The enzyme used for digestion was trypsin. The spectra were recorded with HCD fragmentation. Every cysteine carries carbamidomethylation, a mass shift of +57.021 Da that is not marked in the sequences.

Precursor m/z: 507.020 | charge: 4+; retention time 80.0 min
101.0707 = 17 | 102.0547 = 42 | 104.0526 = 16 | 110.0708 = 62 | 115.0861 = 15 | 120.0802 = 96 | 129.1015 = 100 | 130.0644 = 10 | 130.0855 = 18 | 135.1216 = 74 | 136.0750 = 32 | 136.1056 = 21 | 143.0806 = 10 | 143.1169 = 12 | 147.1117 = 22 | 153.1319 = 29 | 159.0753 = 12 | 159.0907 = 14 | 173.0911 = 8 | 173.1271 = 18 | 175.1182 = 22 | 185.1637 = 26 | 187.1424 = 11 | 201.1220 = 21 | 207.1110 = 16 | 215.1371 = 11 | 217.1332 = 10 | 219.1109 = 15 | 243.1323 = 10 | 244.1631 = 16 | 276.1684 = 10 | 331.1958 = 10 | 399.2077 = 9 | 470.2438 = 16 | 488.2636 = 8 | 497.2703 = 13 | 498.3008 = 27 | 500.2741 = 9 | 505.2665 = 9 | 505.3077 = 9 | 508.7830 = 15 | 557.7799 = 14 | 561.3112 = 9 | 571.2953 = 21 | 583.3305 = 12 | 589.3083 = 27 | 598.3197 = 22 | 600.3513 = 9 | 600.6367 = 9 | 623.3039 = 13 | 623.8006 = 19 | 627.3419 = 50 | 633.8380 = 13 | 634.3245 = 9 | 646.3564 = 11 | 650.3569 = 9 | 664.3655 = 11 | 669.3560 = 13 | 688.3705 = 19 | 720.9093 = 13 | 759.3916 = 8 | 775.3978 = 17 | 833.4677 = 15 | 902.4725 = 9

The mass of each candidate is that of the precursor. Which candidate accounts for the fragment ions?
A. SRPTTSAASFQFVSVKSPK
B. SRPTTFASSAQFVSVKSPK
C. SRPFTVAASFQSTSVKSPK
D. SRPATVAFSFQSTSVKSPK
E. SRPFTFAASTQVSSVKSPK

SRPFTVAASFQSTSVKSPK, listed as C.

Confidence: near certain
Marked peaks: 147.1117 is y1; 244.1631 is y2; 331.1958 is y3; 833.4677 is y8; 598.3197 is y11²⁺; 399.2077 is y11³⁺; 633.8380 is y12²⁺; 669.3560 is y13²⁺; 488.2636 is b4; 589.3083 is b5; 688.3705 is b6; 129.1015 is y1-H2O; 130.0855 is y1-NH3; 470.2438 is b4-H2O; 571.2953 is b5-H2O; 775.3978 is b15-NH3²⁺; 561.3112 is a5; 101.0707 is imm. Q; 120.0802 is imm. F